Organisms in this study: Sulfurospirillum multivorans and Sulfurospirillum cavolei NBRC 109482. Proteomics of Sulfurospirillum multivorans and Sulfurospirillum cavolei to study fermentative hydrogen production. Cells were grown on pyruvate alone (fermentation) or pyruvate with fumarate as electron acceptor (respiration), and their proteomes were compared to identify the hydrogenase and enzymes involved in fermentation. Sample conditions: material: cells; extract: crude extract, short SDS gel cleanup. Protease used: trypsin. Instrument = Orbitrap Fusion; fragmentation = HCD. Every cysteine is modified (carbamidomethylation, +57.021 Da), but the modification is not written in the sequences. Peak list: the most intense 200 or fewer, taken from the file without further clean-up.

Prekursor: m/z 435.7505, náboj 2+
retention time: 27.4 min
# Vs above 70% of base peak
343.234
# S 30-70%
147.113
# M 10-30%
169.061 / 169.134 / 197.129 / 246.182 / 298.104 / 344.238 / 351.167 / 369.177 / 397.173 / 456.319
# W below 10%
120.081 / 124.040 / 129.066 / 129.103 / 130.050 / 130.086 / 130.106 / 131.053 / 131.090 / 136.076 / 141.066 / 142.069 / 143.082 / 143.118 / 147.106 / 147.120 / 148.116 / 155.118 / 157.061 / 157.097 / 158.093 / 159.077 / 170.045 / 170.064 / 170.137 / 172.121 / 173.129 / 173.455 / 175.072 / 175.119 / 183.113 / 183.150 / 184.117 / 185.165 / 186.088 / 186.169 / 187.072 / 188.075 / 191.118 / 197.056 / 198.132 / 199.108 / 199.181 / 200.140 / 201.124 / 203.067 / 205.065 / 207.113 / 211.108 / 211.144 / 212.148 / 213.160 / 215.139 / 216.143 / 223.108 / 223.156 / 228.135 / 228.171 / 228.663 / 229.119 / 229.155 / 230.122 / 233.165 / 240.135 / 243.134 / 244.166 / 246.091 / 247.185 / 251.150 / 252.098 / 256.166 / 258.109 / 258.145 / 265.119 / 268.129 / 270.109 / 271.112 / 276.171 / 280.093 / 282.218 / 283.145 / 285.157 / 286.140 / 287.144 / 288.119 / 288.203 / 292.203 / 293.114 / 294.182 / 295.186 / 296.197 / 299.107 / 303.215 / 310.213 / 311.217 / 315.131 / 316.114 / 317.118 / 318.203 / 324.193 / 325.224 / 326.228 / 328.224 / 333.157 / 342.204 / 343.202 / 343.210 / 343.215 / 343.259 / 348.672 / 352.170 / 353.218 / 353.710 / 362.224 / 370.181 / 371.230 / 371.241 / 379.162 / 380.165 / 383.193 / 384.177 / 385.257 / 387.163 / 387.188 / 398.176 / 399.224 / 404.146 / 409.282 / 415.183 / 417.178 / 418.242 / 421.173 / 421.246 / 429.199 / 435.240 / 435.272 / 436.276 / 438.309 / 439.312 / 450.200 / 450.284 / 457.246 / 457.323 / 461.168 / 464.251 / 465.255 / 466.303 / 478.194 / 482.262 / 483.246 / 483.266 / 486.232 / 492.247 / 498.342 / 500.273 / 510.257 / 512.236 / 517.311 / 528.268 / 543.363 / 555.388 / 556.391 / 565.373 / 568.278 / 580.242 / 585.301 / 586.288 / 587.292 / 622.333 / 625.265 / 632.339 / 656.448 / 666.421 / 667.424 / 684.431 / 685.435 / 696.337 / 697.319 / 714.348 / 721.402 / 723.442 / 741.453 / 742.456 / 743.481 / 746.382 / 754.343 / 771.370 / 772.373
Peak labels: 129.103 y1-H2O; 130.086 y1-NH3; 130.106 y1-H2O+i; 131.090 y1-NH3+i; 147.113 y1; 148.116 y1+i; 159.077 a2; 169.061 b2-H2O; 169.134 PV-CO internal; 170.064 b2-H2O+i; 170.137 PV-CO internal+i; 183.150 IP-CO internal; 185.165 VI-CO internal; 186.169 VI-CO internal+i; 187.072 b2; 188.075 b2+i; 197.129 PV internal; 198.132 PV internal+i; 201.124 EV-CO internal; 211.108 EV-H2O internal; 211.144 IP internal; 212.148 IP internal+i; 213.160 VI internal; 228.171 y2-H2O; 228.663 y4²⁺; 229.119 EV internal; 229.155 y2-NH3; 230.122 EV internal+i; 246.182 y2; 247.185 y2+i; 268.129 GEV-H2O internal; 286.140 GEV internal; 287.144 GEV internal+i; 288.119 a3; 298.104 b3-H2O; 299.107 b3-H2O+i; 310.213 VIP internal; 311.217 VIP internal+i; 316.114 b3; 317.118 b3+i; 324.193 EVI-H2O internal; 325.224 y3-H2O; 326.228 y3-H2O+i; 342.204 EVI internal; 343.234 y3; 344.238 y3+i; 362.224 y7-H2O²⁺; 371.230 y7²⁺; 387.188 a4; 397.173 b4-H2O; 398.176 b4-H2O+i; 399.224 GEVI internal; 409.282 VIPV internal; 415.183 b4; 438.309 y4-H2O; 439.312 y4-H2O+i; 456.319 y4; 457.323 y4+i; 500.273 a5; 510.257 b5-H2O; 528.268 b5; 555.388 y5; 556.391 y5+i; 666.421 y6-H2O; 667.424 y6-H2O+i; 684.431 y6; 685.435 y6+i; 723.442 y7-H2O; 741.453 y7; 742.456 y7+i
Best hit: EGEVIPVK
Posterior probability: 99%
Molecular formula: C39H67N9O13 | Calculated monoisotopic mass: 869.4858 Da | Mass error: +0.7 ppm | Bond coverage: 7 of 7
Probable co-eluting peptide: VGQEYFK, 2+, precursor 435.72. Ions: 157.097 b2; 285.157 b3; 294.182 y2; 457.246 y3; 586.288 y4; 714.348 y5; 771.370 y6